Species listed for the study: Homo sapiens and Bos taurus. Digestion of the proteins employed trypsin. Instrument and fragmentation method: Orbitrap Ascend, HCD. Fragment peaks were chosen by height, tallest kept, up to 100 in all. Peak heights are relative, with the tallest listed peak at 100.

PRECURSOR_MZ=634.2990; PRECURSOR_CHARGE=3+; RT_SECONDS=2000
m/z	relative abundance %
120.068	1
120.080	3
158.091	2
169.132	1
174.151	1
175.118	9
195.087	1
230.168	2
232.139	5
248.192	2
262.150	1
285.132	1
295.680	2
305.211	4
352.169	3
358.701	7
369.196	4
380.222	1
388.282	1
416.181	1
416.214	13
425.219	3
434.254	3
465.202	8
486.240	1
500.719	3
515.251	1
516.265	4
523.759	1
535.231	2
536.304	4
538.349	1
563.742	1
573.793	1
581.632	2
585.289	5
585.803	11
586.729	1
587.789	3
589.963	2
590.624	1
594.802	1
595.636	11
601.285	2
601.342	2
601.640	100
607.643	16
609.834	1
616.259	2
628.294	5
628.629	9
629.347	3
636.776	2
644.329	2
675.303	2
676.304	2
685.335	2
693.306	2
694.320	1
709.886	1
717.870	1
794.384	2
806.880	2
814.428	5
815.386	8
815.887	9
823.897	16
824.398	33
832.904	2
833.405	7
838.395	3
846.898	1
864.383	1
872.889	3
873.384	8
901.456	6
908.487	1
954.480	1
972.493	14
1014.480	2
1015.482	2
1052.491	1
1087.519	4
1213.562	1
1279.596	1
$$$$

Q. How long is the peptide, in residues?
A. 14 residues in total.

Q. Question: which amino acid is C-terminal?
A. R = arginine.

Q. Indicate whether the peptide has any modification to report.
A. Yes, report a TMTpro tag on the N-terminus and phosphorylation on S4.

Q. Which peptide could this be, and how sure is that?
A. (tmtpro)-ERGS(ph)DASGQLFHGR - secure

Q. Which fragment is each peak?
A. 175.12 = y1 | 232.14 = y2 | 369.20 = y3 | 516.27 = y4 | 629.35 = y5 | 814.43 = y7 | 901.46 = y8 | 972.49 = y9 | 1087.52 = y10 | 434.25 = b1 | 295.68 = b2 2+ | 465.20 = b5 2+ | 500.72 = b6 2+ | 636.78 = b9 2+ | 158.09 = y1-NH3 | 352.17 = y3-NH3 | 954.48 = y9-H2O | 1213.56 = y12-H3PO4 | 685.34 = y13-H3PO4 2+ | 358.70 = b4-H3PO4 2+ | 416.21 = b5-H3PO4 2+ | 535.23 = b7-H2O 2+ | 523.76 = b8-H3PO4 2+ | 563.74 = b8-H2O 2+ | 587.79 = b9-H3PO4 2+ | 644.33 = b10-H3PO4 2+ | 601.64 = parent-H3PO4 3+ | 628.29 = parent-H2O 3+ | 628.63 = parent-NH3 3+ | 195.09 = int HG | 285.13 = int FH | 120.08 = F immonium | 305.21 = whole tag

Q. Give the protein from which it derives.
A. 1-phosphatidylinositol 4,5-bisphosphate phosphodiesterase gamma-1 (PLCG1, P19174, Homo sapiens), residues 1230 to 1243.

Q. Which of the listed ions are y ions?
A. y1, y2, y3, y4, y5, y7, y8, y9 and y10.

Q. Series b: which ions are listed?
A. b1, b2, b5, b6 and b9.